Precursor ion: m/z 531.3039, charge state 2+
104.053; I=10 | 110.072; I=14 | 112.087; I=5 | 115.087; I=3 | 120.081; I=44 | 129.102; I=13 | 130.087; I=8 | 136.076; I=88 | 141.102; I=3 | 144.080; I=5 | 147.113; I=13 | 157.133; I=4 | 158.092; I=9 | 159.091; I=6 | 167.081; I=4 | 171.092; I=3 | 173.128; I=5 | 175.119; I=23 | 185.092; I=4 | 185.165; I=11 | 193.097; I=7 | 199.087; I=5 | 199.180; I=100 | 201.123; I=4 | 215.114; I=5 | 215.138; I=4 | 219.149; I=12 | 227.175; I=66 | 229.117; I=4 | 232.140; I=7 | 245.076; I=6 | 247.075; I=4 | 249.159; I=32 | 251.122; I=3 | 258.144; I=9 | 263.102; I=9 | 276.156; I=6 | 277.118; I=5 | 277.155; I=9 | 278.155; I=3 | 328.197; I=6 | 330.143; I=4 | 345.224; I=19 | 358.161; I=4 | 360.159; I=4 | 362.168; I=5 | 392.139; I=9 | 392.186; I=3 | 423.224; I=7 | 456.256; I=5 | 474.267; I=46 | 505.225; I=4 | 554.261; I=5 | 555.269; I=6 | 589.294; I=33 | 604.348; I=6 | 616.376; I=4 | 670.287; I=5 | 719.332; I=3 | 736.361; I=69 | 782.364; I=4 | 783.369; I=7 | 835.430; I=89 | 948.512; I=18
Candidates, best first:
1) ILVFDELGR (confidence 99%)
Calculated monoisotopic mass: 1060.5917 Da; Error: +1.5 ppm; Bond coverage: 8 of 8; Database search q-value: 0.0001; Source protein: SNARE docking complex subunit (NCU04252, Q1K7I9); Protein positions: 54-62; Taxon: Neurospora crassa; Precursor neutral mass: 1060.593 Da; Stretches of unproven order: none
Annotated peaks:
104.053; I=10 <n/a> | 110.072; I=14 <n/a> | 112.087; I=5 <immonium R-NH3> | 115.087; I=3 <n/a> | 120.081; I=44 <immonium F> | 129.102; I=13 <n/a> | 130.087; I=8 <n/a> | 136.076; I=88 <n/a> | 141.102; I=3 <n/a> | 144.080; I=5 <n/a> | 147.113; I=13 <n/a> | 157.133; I=4 <n/a> | 158.092; I=9 <y1-NH3> | 159.091; I=6 <n/a> | 167.081; I=4 <n/a> | 171.092; I=3 <n/a> | 173.128; I=5 <n/a> | 175.119; I=23 <y1> | 185.092; I=4 <n/a> | 185.165; I=11 <n/a> | 193.097; I=7 <n/a> | 199.087; I=5 <n/a> | 199.180; I=100 <a2> | 201.123; I=4 <n/a> | 215.114; I=5 <y2-NH3> | 215.138; I=4 <n/a> | 219.149; I=12 <n/a> | 227.175; I=66 <b2> | 229.117; I=4 <n/a> | 232.140; I=7 <y2> | 245.076; I=6 <int DE> | 247.075; I=4 <n/a> | 249.159; I=32 <n/a> | 251.122; I=3 <n/a> | 258.144; I=9 <n/a> | 263.102; I=9 <int FD> | 276.156; I=6 <n/a> | 277.118; I=5 <n/a> | 277.155; I=9 <n/a> | 278.155; I=3 <n/a> | 328.197; I=6 <y3-NH3> | 330.143; I=4 <n/a> | 345.224; I=19 <y3> | 358.161; I=4 <int DEL> | 360.159; I=4 <n/a> | 362.168; I=5 <int VFD> | 392.139; I=9 <n/a> | 392.186; I=3 <n/a> | 423.224; I=7 <n/a> | 456.256; I=5 <y4-H2O> | 474.267; I=46 <y4> | 505.225; I=4 <int FDEL> | 554.261; I=5 <n/a> | 555.269; I=6 <n/a> | 589.294; I=33 <y5> | 604.348; I=6 <n/a> | 616.376; I=4 <n/a> | 670.287; I=5 <n/a> | 719.332; I=3 <y6-NH3> | 736.361; I=69 <y6> | 782.364; I=4 <n/a> | 783.369; I=7 <n/a> | 835.430; I=89 <y7> | 948.512; I=18 <y8>

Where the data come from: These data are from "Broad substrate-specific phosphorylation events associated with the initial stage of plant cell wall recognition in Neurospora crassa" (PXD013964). Source organism: Neurospora crassa. The sample: strain: FGSC 2489; genotype: wild type; medium: Vogel's salts, pre-grown on 2% sucrose; treatment: glucomannodextrins; dose: 2 mM; time: 2 minute. Digestion protease: trypsin. These spectra were measured on Q Exactive.